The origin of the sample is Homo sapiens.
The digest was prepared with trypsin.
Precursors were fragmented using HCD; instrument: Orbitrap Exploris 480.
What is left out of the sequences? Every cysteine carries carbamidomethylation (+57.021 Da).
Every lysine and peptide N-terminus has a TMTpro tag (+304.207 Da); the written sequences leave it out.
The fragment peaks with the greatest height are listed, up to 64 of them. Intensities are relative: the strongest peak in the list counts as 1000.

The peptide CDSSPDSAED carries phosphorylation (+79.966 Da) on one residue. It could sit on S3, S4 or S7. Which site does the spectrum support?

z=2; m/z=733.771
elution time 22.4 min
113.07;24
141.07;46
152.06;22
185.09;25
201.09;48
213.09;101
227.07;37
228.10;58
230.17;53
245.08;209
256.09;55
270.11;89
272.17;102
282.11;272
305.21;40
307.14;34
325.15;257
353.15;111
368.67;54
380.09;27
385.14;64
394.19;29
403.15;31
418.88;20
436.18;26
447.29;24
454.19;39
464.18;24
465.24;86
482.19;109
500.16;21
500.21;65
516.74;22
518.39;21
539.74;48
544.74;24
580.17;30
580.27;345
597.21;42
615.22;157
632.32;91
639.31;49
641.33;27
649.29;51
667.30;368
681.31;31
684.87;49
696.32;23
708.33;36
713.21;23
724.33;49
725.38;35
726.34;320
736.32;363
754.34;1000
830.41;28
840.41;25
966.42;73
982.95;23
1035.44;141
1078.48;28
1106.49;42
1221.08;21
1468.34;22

With the modification on S7 there is a fit to y(6) at 713.21, b(4) at 754.34 and b(6) at 966.42; with it on S4 there is not. S7 accounts for b(3) at 667.30, b(4) at 754.34 and b(6) at 966.42, which S3 cannot do. Result: site S7, CDSSPDS(ph)AED.

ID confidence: high, 99%
Fragment ions: [(713.21, "y(6)"), (465.24, "b(1) +C"), (580.27, "b(2) +D"), (667.30, "b(3) +S"), (754.34, "b(4) +S"), (966.42, "b(6) +PD"), (245.08, "y(2)-H2O"), (403.15, "y(4)-H3PO4"), (615.22, "y(6)-H3PO4"), (649.29, "b(3)-H2O"), (736.32, "b(4)-H2O"), (1035.44, "b(7)-H3PO4"), (639.31, "a(3)"), (726.34, "a(4)"), (185.09, "int SP"), (201.09, "int AE"), (213.09, "int PD"), (380.09, "int PDS(ph)"), (580.17, "int PDS(ph)AE"), (305.21, "tag ion")]